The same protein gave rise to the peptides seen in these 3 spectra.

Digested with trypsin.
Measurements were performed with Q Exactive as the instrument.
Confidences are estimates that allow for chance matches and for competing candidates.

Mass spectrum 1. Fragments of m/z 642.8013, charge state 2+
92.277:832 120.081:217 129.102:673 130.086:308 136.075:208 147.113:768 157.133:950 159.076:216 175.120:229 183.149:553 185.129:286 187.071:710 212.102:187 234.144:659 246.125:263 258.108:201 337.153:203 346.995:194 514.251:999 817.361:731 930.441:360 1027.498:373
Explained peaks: y1 +K = 147.11 | y2 +S = 234.14 | y6 = 817.36 | y7 +L = 930.44 | y8 +P = 1027.50 | y8^2 = 514.25 | b2 +EG = 187.07 | b3 +A = 258.11 | y1-18 = 129.10 | y1-17 = 130.09 | b4-18 = 337.15 | a2 = 159.08 | immonium Y = 136.08
Proposed peptides:
#1 EGAPLC(cam)M(ox)YISK, probability 0.99

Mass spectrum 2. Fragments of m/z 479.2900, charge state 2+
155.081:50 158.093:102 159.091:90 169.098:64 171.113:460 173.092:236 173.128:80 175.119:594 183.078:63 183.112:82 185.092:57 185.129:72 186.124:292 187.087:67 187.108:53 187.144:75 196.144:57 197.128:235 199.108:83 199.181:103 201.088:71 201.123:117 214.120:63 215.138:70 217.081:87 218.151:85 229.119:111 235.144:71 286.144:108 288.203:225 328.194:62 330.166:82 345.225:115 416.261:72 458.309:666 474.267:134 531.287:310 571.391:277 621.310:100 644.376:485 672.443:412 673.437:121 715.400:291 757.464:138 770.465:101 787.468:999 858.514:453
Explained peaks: y1 +R = 175.12 | y3 +AV = 345.23 | y4 +L = 458.31 | y5 +I = 571.39 | y6 +T = 672.44 | y7 +D = 787.47 | b2 +VA = 171.11 | b3 +D = 286.14 | y1-17 = 158.09 | y3-17 = 328.19 | int. LA = 185.13 | int. TI-28 = 187.14 | int. TI-18 = 197.13 | int. TI = 215.14 | int. DT = 217.08 | int. DTI = 330.17
Proposed peptides:
#1 VADTILAVR, probability 0.99

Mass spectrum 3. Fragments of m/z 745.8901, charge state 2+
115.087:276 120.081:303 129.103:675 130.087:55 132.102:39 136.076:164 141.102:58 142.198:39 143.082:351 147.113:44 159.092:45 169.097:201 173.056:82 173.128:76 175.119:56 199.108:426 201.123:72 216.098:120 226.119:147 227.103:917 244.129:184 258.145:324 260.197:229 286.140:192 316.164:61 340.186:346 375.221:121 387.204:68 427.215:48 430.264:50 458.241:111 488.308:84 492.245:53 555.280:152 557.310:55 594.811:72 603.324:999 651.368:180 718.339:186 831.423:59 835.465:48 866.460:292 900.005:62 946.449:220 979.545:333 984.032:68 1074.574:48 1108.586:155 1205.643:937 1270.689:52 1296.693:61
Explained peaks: y1 +L = 132.10 | y2 +K = 260.20 | y3 +D = 375.22 | y4 +L = 488.31 | y5 +Y = 651.37 | y7 +SQ = 866.46 | y8 +I = 979.55 | y9 +E = 1108.59 | y10 +P = 1205.64 | y10^2 = 603.32 | b2 +DG = 173.06 | b3 +I = 286.14 | y10-17^2 = 594.81 | a3 = 258.15 | int. IS-28 = 173.13 | int. PE-28 = 199.11 | int. IS = 201.12 | int. SQ = 216.10 | int. PE = 227.10 | int. DK = 244.13 | int. IPE = 340.19 | int. PEIS = 427.22 | int. ISQY = 492.25 | int. PEISQ = 555.28 | int. PEISQY = 718.34 | immonium Y = 136.08
Proposed peptides:
#1 DGIPEISQYLDKL, probability 0.99

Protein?
Translation factor tu domain 2 (THAPSDRAFT_269148, B8C469, Thalassiosira pseudonana).

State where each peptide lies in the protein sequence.
EGAPLCMYISK (368-378), VADTILAVR (808-816), DGIPEISQYLDKL (823-835).

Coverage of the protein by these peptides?
Coverage 4% (33/835 residues).